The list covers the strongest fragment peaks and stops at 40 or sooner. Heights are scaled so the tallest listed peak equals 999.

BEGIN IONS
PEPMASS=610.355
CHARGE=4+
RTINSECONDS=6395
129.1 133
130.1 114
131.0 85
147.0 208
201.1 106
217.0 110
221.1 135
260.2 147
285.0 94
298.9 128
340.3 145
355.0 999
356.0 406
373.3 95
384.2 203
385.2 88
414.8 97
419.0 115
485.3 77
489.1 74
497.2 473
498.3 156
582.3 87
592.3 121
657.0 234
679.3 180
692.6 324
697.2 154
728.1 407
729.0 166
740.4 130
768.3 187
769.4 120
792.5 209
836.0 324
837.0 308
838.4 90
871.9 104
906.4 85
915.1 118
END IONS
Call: RQVLLSASEAAEVILRVDDIIK
P(correct): 99%
Next best: none
Modified residues: none
Formula: C107H188N30O34
Matched intensity: 56%
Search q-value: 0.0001
Source protein: T-complex protein 1 subunit beta (cct2.S, Q8AVB7)
Position in protein: 501-522
Order taken from the database: R1-Q2, E12-D19
Fragment matches:
147.0,y1
260.2,y2
285.0,b2
373.3,y3
384.2,b3
485.3,y13^3
497.2,b4
498.3,b4+i
582.3,a5
592.3,b5-H2O or y10^2
657.0,y11^2
679.3,b6-H2O
692.6,y12^2
697.2,b6
728.1,y13^2
740.4,a7
768.3,b7
769.4,b7+i
792.5,y14^2
836.0,y15^2
838.4,b8-NH3
871.9,y16^2
915.1,y17^2

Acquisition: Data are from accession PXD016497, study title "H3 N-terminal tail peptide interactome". organism=Xenopus laevis. Experimental condition: material: egg extract; extract: biotinylated H3.3 N-terminal tail peptide pull-down, streptavidin beads. Proteins were cut into peptides with trypsin. MS2 spectra: HCD, acquired on Orbitrap Fusion. Expect fragment mass errors of up to 0.5 m/z.